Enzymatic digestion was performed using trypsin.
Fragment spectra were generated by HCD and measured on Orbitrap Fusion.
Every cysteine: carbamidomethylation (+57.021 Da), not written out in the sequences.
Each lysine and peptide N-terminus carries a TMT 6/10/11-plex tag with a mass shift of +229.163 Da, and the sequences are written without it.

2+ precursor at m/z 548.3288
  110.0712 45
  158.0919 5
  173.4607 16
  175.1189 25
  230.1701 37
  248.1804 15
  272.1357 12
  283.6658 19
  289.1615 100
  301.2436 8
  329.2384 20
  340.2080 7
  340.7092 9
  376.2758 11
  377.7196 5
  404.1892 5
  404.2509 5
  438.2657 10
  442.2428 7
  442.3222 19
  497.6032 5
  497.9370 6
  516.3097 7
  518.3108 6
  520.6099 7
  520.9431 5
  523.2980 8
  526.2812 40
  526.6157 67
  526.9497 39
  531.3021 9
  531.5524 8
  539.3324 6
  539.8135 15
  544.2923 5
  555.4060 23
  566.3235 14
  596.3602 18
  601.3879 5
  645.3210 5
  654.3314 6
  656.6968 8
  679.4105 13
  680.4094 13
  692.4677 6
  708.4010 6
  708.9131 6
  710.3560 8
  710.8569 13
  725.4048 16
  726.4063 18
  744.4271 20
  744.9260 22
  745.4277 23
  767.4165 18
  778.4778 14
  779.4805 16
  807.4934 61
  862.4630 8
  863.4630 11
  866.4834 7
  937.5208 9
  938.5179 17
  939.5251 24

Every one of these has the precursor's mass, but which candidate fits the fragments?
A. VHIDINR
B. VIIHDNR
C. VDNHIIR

B

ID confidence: 98%
What each peak is:
175.1189 y1
289.1615 y2
404.1892 y3
654.3314 y5
767.4165 y6
329.2384 b1
442.3222 b2
555.4060 b3
692.4677 b4
807.4934 b5
404.2509 b5++
158.0919 y1-NH3
272.1357 y2-NH3
301.2436 a1
539.8135 parent-NH3++
110.0712 Imm-H
230.1701 cleaved tag
Probable second peptide in the scan: AHQLVHEGYK, charge 3, m/z 547.32; its peaks: y1 376.2758, b2 438.2657, b3 566.3235, y3 596.3602, b4 679.4105, y4 725.4048, b5 778.4778, y5 862.4630